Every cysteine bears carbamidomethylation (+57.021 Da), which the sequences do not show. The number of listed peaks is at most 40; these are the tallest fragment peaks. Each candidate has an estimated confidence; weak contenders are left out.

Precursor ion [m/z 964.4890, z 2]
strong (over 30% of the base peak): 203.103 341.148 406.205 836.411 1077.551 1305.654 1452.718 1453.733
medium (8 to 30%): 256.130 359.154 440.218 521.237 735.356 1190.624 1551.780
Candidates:
1. TTSSVFDLLQTTLDSGSR, 0.99
Elemental formula: C81H134N22O32; Calculated mass: 1926.9535 Da; Precursor error: +5.2 ppm; Share of listed intensity explained: 87%; Cleavages seen: 10 of 17; Precursor neutral mass: 1926.963 Da
Fragment annotation: {"406.205": "y4", "1453.733": "y13 isotope", "1452.718": "y13", "836.411": "y8", "203.103": "b2", "1077.551": "y10", "1305.654": "y12", "1190.624": "y11", "359.154": "b4-H2O", "735.356": "y7", "521.237": "y5", "1551.780": "y14"}

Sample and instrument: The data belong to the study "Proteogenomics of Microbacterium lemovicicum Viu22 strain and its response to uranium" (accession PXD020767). The sample is from Microbacterium sp. LEw-1055. Sample conditions: strain: Viu22. Proteins were digested with trypsin. Data were collected on Q Exactive HF.